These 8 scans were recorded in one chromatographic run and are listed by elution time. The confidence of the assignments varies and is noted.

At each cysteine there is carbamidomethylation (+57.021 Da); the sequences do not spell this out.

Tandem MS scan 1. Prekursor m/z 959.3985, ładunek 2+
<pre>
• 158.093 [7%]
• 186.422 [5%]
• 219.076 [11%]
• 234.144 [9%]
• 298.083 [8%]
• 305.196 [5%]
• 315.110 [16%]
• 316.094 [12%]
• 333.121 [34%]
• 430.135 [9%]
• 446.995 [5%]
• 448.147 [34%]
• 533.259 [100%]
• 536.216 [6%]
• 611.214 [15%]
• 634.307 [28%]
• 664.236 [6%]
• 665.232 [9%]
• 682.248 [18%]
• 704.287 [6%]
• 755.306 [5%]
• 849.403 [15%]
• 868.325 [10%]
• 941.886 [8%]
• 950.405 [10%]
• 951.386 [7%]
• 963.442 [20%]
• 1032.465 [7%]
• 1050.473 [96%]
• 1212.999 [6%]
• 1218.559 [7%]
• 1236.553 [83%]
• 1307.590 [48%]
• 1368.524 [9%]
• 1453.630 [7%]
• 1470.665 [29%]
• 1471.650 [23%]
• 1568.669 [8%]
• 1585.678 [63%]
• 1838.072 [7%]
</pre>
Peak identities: 234.144 = y2 +SK, 533.259 = y5 +PSD, 634.307 = y6 +T, 849.403 = y8 +SQ, 963.442 = y9 +N, 1050.473 = y10 +S, 1236.553 = y11 +W, 1307.590 = y12 +A, 1470.665 = y13 +Y, 1585.678 = y14 +D, 333.121 = b2 +NW(+31.99), 448.147 = b3 +D, 611.214 = b4 +Y, 682.248 = b5 +A, 868.325 = b6 +W, 1032.465 = y10-H2O, 1453.630 = y13-NH3, 315.110 = b2-H2O, 316.094 = b2-NH3, 430.135 = b3-H2O, 664.236 = b5-H2O, 1368.524 = b11-NH3, 950.405 = parent-H2O++, 536.216 = int. DYAW
Peptide call: NW(+31.99)DYAWSNSQTPSDSK (prob. 90%)
Modifications: dioxidation on W2
Elemental formula: C82H112N22O32
Calculated monoisotopic mass: 1916.7813 Da
Precursor error: +0.6 ppm
From protein: Putative ABC transporter-binding protein (FEAC_27220, A0A0D8FQH5)

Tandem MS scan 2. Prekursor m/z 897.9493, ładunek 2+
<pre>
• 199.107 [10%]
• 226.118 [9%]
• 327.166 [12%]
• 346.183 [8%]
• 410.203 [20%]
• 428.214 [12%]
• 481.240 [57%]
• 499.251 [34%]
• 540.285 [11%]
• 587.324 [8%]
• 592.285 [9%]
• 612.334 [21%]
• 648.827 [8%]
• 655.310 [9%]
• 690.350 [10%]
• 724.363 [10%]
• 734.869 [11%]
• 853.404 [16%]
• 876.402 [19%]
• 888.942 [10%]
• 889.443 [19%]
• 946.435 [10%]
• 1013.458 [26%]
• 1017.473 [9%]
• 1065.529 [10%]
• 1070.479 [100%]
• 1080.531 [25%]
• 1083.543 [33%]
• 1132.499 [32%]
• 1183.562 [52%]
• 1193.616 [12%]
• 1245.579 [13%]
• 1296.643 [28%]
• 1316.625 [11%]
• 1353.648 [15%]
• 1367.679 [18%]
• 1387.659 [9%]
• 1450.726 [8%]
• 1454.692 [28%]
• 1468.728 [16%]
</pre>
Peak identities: 346.183 = y3 +GNR, 587.324 = y5 +LQ, 876.402 = y7 +CE, 1013.458 = y8 +H, 1070.479 = y9 +G, 1183.562 = y10 +I, 592.285 = y10++, 1296.643 = y11 +L, 648.827 = y11++, 1367.679 = y12 +A, 1468.728 = y13 +T, 734.869 = y13++, 199.107 = b2 +(+27.99)-AV, 327.166 = b3 +Q, 428.214 = b4 +T, 499.251 = b5 +A, 612.334 = b6 +L, 1450.726 = y13-H2O, 410.203 = b4-H2O, 481.240 = b5-H2O, 888.942 = parent-H2O++, 889.443 = parent-NH3++
Peptide call: (+27.99)-AVQTALIGHCELQGNR (prob. 90%)
Modifications: formylation on the N-terminus
Elemental formula: C74H123N25O25S
Calculated monoisotopic mass: 1793.8843 Da
Precursor error: -0.1 ppm
From protein: Phage tail sheath protein (FEAC_28460, A0A0D8FR14)

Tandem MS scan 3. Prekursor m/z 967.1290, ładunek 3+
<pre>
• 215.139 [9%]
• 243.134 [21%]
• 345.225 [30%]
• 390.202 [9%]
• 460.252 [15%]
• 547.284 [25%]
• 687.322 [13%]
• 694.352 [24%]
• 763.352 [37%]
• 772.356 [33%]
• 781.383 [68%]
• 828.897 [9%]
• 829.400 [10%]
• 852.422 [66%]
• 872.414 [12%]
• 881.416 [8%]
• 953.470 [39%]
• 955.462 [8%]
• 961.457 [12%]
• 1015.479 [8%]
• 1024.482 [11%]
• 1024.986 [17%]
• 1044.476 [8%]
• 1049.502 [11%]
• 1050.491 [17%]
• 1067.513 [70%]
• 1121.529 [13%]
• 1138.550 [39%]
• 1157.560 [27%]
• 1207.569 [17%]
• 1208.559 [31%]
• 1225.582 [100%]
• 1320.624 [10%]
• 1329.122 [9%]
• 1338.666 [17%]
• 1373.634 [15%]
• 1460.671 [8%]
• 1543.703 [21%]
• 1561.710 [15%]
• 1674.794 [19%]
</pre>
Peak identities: 345.225 = y3 +GLR, 460.252 = y4 +N(+0.98), 547.284 = y5 +S, 694.352 = y6 +F, 781.383 = y7 +S, 852.422 = y8 +A, 953.470 = y9 +T, 1067.513 = y10 +N, 1138.550 = y11 +A, 1225.582 = y12 +S, 1338.666 = y13 +I, 1329.122 = y26++, 243.134 = b2 +IE, 390.202 = b3 +F, 1044.476 = b10, 1157.560 = b11 +L, 1373.634 = b13 +TD, 687.322 = b13++, 1460.671 = b14 +S, 1561.710 = b15 +T, 1674.794 = b16 +I, 881.416 = b17++ +S, 1024.482 = b20++ +ANT, 1049.502 = y10-H2O, 1050.491 = y10-NH3, 1121.529 = y11-NH3, 1207.569 = y12-H2O, 1208.559 = y12-NH3, 955.462 = y19-NH3++, 1320.624 = y26-NH3++, 1543.703 = b15-H2O, 772.356 = b15-H2O++, 828.897 = b16-H2O++, 872.414 = b17-H2O++, 1015.479 = b20-H2O++, 215.139 = a2, 961.457 = parent-NH3+++, 829.400 = b16-H2O++ M+1, 1024.986 = b20++ M+1
Peptide call: IEFASSSNHALTDSTISANTASFSN(+0.98)GLR (prob. 99%)
Modifications: deamidation on N25
Elemental formula: C122H191N35O47
Calculated monoisotopic mass: 2898.3632 Da
Precursor error: +0.7 ppm
From protein: Uncharacterized protein (FEAC_30370, A0A0D8FPM5)

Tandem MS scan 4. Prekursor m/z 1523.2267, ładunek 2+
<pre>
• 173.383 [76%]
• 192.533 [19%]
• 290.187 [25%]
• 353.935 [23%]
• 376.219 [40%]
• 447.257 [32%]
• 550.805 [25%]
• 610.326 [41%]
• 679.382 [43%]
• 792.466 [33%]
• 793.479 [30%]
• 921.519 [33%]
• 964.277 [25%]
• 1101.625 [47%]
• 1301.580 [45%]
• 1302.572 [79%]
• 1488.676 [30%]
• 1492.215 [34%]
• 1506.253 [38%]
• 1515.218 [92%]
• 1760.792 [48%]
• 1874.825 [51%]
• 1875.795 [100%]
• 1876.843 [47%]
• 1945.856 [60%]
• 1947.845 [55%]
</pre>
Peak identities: 376.219 = y4, 447.257 = y5 +A, 610.326 = y6 +Y, 1302.572 = y12, 1488.676 = y14 +SV, 1760.792 = y17 +GNT, 1874.825 = y18 +N, 1945.856 = y19 +A, 679.382 = b7-NH3, 792.466 = b8-NH3
Peptide call: GLALNLNLQYANGNTSVTQ(+0.98)EM(+15.99)DAYASAAK (prob. 65%); or GLALNLNLQYANGN(+0.98)TSVTQEM(+15.99)DAYASAAK (prob. 10%)
Positional isomers that this scan does not fully resolve.

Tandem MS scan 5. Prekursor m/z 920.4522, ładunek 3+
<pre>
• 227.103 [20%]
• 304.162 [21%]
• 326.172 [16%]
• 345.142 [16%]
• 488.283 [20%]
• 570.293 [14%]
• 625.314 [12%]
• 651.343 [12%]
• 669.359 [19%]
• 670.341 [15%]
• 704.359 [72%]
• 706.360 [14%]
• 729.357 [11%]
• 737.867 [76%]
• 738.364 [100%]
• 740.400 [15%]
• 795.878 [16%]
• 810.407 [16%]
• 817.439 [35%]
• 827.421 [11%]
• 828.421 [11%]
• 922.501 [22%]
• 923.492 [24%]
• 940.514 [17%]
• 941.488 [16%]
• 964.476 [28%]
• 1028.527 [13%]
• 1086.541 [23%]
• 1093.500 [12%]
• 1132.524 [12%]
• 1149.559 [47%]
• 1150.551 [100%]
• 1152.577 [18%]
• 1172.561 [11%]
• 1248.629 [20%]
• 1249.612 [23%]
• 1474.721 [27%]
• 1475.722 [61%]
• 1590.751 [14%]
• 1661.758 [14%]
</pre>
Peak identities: 304.162 = y2 +ER, 488.283 = y4 +AI, 704.359 = y6 +SE, 817.439 = y7 +I, 964.476 = y8 +M(+15.99), 1093.500 = y9 +Q(+0.98), 1150.551 = y10 +G, 1249.612 = y11 +V, 625.314 = y11++, 1475.722 = y13 +PE, 738.364 = y13++, 1590.751 = y14 +D, 795.878 = y14++, 1661.758 = y15 +A, 570.293 = b5, 669.359 = b6 +V, 740.400 = b7 +A, 827.421 = b8 +S, 940.514 = b9 +I, 1132.524 = y10-H2O, 706.360 = y13-CH4SO++, 729.357 = y13-H2O++, 1086.541 = y21-H2O++, 651.343 = b6-H2O, 810.407 = b8-NH3, 922.501 = b9-H2O, 923.492 = b9-NH3, 1152.577 = b12-NH3, 227.103 = int. PE, 326.172 = int. PEV, 345.142 = int. SAAD, 828.421 = b8 M+1
Peptide call: EQIAQVASISAADPEVGQ(+0.98)M(+15.99)ISEAIER (prob. 75%)

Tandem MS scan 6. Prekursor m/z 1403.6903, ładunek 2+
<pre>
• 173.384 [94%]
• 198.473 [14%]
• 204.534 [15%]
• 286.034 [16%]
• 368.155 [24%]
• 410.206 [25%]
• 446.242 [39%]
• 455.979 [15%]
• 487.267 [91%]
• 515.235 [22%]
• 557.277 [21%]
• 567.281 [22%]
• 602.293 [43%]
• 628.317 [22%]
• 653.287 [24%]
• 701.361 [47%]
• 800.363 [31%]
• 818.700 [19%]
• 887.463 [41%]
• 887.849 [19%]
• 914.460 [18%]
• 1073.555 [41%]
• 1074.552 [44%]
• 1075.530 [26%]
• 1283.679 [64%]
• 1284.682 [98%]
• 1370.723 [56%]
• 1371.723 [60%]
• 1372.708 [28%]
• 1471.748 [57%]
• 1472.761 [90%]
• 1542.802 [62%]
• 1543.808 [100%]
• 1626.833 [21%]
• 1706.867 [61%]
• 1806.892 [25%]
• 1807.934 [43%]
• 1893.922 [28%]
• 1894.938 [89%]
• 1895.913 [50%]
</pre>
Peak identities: 487.267 = y4, 602.293 = y5 +D, 701.361 = y6 +V, 887.463 = y8 +SV, 1073.555 = y9 +W, 1283.679 = y11 +PI, 1370.723 = y12 +S, 1471.748 = y13 +T, 1542.802 = y14 +A, 1806.892 = y16 +TY, 1893.922 = y17 +S, 446.242 = b4, 557.277 = b5 +Q(-17.03), 628.317 = b6 +A, 800.363 = b8 +GD, 368.155 = int. NAQ(-17.03)A, 410.206 = int. LNAQ(-17.03), 1074.552 = y9 M+1, 1284.682 = y11 M+1, 1371.723 = y12 M+1, 1472.761 = y13 M+1, 1543.808 = y14 M+1
Peptide call: FLNAQ(-17.03)AGDLSTYATSPIWSVVDGPWK (prob. 60%); or FLN(-17.03)AQAGDLSTYATSPIWSVVDGPWK (prob. 10%)
Positional isomers that this scan does not fully resolve.

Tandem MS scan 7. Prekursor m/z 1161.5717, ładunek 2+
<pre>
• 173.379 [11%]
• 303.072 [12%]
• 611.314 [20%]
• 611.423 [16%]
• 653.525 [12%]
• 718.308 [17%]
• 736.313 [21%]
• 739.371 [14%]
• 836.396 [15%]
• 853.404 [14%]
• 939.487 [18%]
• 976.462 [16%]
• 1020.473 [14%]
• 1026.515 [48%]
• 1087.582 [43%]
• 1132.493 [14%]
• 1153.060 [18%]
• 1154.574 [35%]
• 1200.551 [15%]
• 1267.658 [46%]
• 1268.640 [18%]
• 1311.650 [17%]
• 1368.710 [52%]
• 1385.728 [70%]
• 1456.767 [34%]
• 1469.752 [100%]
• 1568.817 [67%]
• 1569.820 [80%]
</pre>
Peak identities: 611.314 = y5, 739.371 = y6 +Q, 939.487 = y8 +SL, 1026.515 = y9 +S, 1154.574 = y10 +Q, 1267.658 = y11 +L, 1368.710 = y12 +T, 1469.752 = y13 +T, 1568.817 = y14 +V, 853.404 = b8, 736.313 = b7-H2O, 1153.060 = parent-NH3++, 1569.820 = y14 M+1
Peptide call: SYTTDSVVTTLQSSLQQ(+0.98)TAYK (prob. 75%); or SYTTDSVVTTLQSSLQ(+0.98)QTAYK (prob. 10%)
Positional isomers that this scan does not fully resolve.
From protein: Penicillin-binding protein A (pbpA, A0A0D8FUB7)

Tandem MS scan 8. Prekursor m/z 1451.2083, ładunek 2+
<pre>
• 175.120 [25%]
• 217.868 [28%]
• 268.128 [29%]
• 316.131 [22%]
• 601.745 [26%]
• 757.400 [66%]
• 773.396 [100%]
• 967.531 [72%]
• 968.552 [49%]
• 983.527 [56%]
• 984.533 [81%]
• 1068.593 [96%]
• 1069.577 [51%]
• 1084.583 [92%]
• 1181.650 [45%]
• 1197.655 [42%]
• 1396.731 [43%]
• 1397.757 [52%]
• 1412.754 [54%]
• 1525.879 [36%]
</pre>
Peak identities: 175.120 = y1 +R, 773.396 = y6, 983.527 = y8 +PL, 1084.583 = y9 +T, 1197.655 = y10 +I, 1412.754 = y12 +SQ
Peptide call: SYSPTWFTYNELSQITPLPIAW(+15.99)DR (prob. 30%); or SYSPTWFTYNELSQITP(+15.99)LPIAWDR (prob. 5%); or SYSPTWFTYNELSQITPLP(+15.99)IAWDR (prob. 5%)
Positional isomers that this scan does not fully resolve.

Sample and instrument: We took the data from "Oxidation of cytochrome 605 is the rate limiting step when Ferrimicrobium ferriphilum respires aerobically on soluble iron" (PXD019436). The sample was taken from Ferrimicrobium acidiphilum DSM 19497. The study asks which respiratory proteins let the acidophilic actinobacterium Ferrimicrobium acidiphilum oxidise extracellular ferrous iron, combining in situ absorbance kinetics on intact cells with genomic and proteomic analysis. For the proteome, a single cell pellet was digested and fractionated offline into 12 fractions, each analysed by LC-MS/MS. The sample: strain: DSM 19497; material: cells. Protein digestion was performed with trypsin. Spectra from Orbitrap Fusion, fragmentation method HCD.